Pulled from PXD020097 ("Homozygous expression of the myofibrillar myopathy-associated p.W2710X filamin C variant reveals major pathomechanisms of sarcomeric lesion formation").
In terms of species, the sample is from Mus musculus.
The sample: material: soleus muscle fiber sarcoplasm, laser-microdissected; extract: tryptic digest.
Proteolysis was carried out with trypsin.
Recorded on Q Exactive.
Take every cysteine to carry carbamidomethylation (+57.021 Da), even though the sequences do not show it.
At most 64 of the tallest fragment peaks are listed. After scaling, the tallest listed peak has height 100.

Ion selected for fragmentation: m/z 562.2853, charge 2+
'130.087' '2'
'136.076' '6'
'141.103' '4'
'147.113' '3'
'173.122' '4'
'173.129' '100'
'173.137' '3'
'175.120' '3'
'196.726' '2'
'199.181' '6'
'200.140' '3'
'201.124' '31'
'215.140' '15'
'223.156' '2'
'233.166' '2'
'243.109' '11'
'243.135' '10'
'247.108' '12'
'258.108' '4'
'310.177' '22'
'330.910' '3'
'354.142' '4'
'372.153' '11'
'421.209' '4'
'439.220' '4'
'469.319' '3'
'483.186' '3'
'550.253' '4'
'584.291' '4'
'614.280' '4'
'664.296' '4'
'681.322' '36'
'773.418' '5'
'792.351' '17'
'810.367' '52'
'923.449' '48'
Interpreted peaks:
  147.11 y1
  310.18 y2
  439.22 y3
  681.32 y5
  810.37 y6
  923.45 y7
  201.12 b2
  130.09 y1-NH3
  421.21 y3-H2O
  550.25 y4-NH3
  664.30 y5-NH3
  792.35 y6-H2O
  173.13 a2
  215.14 int(IE-CO)
  243.11 int(NQ)
  243.14 int(IE)
  258.11 int(QE)
  354.14 int(ENQ-H2O)
  372.15 int(ENQ)
  136.08 imm Y
Ranked matches:
1. SLIENQEYK (confident, 99%)
Modified residues: none; Chemical formula: C49H78N12O18; Precursor error: +0.3 ppm; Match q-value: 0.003; Protein: Titin (Ttn, A2ASS6); Location: 23609-23617; Species: Mus musculus; Observed mass: 1122.556 Da; Peptide ends: one end was not made by the enzyme; Order not fixed by the main ion series: S1-L2, N5-Q6